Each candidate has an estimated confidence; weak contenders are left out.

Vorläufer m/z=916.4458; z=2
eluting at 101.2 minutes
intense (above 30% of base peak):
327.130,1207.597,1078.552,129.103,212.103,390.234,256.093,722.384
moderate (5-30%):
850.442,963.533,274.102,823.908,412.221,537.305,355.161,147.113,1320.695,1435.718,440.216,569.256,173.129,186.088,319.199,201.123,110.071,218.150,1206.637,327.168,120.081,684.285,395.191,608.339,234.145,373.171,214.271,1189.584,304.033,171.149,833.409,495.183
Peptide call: ANPNDIEN[+0.9840]LQNAFATAK (confidence 0.99)
Monoisotopic mass: 1830.8748 Da; Precursor error: +1.2 ppm; Explained intensity: 74%; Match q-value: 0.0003; Protein's organism: Helicobacter cinaedi; Measured neutral mass: 1830.877 Da
Fragment ions: 327.130 int(PND), 1207.597 y11, 1078.552 y10, 129.103 y1-18, 212.103 int(NP), 390.234 y4, 722.384 y7, 850.442 y8, 963.533 y9, 823.908 y15^2, 537.305 y5, 147.113 y1, 1320.695 y12, 1435.718 y13, 440.216 int(PNDI), 569.256 int(PNDIE), 186.088 b2, 319.199 y3, 201.123 y2-17, 218.150 y2, 120.081 immonium F, 684.285 int(PNDIEN[+0.9840]), 608.339 y6, 1189.584 y11-18, 833.409 y8-17, 495.183 b5-17

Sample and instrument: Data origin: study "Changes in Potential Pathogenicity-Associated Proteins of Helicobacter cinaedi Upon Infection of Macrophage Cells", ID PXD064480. Sample origin: Helicobacter cinaedi CCUG 18818 = ATCC BAA-847. Experimental condition: strain: ATCC BAA-847. The protease here was trypsin. MS instrument: Q Exactive HF.